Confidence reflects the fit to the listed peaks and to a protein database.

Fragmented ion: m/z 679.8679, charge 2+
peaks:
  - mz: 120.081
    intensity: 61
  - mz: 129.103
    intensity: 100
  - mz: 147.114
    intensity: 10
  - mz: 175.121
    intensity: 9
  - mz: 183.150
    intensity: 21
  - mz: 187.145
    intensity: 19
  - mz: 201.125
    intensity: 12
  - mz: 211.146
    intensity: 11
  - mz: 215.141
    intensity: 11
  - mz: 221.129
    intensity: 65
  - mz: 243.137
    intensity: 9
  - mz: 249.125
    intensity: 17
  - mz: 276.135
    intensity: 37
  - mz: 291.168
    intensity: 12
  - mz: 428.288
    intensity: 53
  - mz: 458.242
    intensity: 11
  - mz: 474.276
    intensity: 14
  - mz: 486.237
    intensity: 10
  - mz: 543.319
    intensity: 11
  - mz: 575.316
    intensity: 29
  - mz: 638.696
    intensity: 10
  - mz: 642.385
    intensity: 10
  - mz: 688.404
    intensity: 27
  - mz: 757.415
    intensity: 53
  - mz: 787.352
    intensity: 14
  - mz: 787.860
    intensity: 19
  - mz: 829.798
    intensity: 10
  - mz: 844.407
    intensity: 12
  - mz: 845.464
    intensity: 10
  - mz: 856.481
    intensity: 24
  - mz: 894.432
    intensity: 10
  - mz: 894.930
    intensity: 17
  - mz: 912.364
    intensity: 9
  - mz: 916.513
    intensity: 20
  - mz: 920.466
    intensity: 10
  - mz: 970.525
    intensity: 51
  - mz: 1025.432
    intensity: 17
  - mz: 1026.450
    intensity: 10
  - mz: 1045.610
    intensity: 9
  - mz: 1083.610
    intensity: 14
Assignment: AGFLNVDVDPLAK (prob. 90%)
Elemental formula: C62H99N15O19; Mass error: -2.1 ppm; From protein: Conserved domain protein (DVU_3015, Q726U1); Protein's organism: Nitratidesulfovibrio vulgaris
Peak identities:
120.08 → Imm-F
129.10 → y1-H2O
147.11 → y1
201.13 → y2-NH3
276.14 → b3
428.29 → y4
474.28 → int. FLNV
486.24 → b5-NH3
543.32 → y5
642.39 → y6
757.42 → y7
856.48 → y8
970.53 → y9
1083.61 → y10

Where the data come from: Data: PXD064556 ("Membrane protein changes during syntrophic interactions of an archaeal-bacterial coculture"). Species in the dataset: Nitratidesulfovibrio vulgaris str. Hildenborough and Methanococcus maripaludis S2. Sample details: material: whole cells; medium: CCMA medium, anaerobic, 37 °C; time: stationary phase. Proteolysis: trypsin. The fragmentation method was HCD, and the measurements were made on Orbitrap Exploris 480.